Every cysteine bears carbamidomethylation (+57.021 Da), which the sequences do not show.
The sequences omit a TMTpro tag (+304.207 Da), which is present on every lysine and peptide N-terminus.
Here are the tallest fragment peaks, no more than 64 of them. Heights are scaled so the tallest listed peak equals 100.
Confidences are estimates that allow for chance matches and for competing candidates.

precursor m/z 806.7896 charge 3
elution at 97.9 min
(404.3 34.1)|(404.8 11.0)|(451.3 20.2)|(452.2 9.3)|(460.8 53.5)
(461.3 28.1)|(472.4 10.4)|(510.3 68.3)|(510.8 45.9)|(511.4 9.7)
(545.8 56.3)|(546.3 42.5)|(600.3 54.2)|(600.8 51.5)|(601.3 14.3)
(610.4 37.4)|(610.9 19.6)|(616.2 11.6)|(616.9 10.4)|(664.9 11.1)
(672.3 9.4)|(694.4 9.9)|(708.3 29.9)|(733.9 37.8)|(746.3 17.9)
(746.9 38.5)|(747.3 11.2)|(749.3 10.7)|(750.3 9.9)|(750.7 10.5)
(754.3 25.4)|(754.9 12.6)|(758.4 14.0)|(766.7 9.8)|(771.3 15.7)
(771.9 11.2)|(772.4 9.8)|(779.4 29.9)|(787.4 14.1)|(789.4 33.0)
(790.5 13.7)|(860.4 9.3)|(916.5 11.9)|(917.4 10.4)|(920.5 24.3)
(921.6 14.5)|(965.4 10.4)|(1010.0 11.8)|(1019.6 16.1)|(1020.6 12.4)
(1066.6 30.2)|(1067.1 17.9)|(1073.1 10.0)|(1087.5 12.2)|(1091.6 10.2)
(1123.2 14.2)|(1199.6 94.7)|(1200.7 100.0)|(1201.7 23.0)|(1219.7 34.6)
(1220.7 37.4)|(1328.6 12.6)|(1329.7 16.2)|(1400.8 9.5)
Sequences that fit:
  FQQVLVAEPSVEDSIAILR (very high)
Error: -0.9 ppm | Explained intensity: 29% | Cleavages seen: 10 of 18 | Taxon: Streptomyces formicae | Neutral mass: 2417.347 Da
Fragment assignments:
472.4  y4
600.3  y11++
664.9  y12++
672.3  y6
708.3  b3
779.4  a4
787.4  y7
789.4  b4-H2O
790.5  b4-H2O isotope
916.5  y8
920.5  b5
921.6  b5 isotope
1010.0  b16++
1019.6  b6
1020.6  b6 isotope
1199.6  y11
1219.7  b8
1328.6  y12

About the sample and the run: The sample was sourced from Streptomyces formicae. Sample conditions: material: whole-cell biomass; medium: SFM agar; time: 5 days growth. The enzyme used for digestion was trypsin. MS/MS on Orbitrap Eclipse, fragmentation by CID. Low-resolution MS/MS; allow 0.5 m/z on fragment masses.